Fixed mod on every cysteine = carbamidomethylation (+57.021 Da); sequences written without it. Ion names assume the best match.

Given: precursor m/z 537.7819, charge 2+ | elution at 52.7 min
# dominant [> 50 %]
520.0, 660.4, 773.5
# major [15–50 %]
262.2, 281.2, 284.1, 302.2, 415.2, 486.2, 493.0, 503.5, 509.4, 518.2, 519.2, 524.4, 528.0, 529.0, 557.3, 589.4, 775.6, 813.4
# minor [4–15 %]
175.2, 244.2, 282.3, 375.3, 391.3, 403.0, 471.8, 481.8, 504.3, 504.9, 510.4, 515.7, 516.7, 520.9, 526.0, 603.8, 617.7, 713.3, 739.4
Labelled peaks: y1 at 175.2 | y2 at 262.2 | y3 at 375.3 | y4 at 518.2 | y5 at 589.4 | y6 at 660.4 | y7 at 773.5 | b2 at 302.2 | b3 at 415.2 | b4 at 486.2 | b5 at 557.3 | b7 at 813.4 | b2-18 at 284.1 | precursor-18^2+ at 529.0
Likeliest peptide: DWIAAE(+14.02)LSR (prob. 0.90)
PTMs: methylation on E6
Backbone bonds with an ion: 7 of 8
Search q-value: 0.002
Residues the ladder does not order: D1-W2

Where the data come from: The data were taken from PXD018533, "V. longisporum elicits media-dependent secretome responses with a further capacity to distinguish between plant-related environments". Source organism: Verticillium longisporum. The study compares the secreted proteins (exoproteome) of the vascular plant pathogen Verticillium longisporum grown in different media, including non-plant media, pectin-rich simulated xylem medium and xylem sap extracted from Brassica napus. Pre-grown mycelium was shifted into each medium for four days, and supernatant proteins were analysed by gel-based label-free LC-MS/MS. Conditions of this sample: strain: Vl43; material: culture supernatant (exoproteome); medium: simulated xylem medium; time: 4 days in test medium after 4 days pre-culture. enzyme=trypsin. Fragment spectra were generated by CID and measured on LTQ Orbitrap Velos. Fragment masses are of low resolution, good to about 0.5 m/z.